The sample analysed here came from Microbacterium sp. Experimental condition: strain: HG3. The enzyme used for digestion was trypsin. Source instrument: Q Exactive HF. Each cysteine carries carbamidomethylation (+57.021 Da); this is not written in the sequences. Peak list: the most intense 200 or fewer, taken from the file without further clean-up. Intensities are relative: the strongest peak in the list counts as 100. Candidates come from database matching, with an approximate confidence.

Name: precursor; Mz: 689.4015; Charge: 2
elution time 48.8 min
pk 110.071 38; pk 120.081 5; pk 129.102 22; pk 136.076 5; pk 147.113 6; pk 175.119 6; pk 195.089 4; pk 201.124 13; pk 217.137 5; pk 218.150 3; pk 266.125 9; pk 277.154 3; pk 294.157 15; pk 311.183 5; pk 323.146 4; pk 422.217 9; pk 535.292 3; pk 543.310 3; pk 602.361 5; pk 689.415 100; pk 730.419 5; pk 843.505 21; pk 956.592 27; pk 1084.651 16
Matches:
1. VGHQILQSLNLR 0.99
Molecular formula: C60H104N20O17 | Explained intensity: 60% | Bonds covered: 6 of 11 | Order not fixed by the main ion series: V1-H3, S8-L11
Explained peaks: 175.119 (y1) | 602.361 (y5) | 730.419 (y6) | 843.505 (y7) | 956.592 (y8) | 1084.651 (y9) | 294.157 (b3) | 422.217 (b4) | 535.292 (b5) | 129.102 (a2) | 195.089 (internal GH) | 201.124 (internal SL) | 266.125 (internal HQ) | 323.146 (internal GHQ) | 110.071 (immonium H)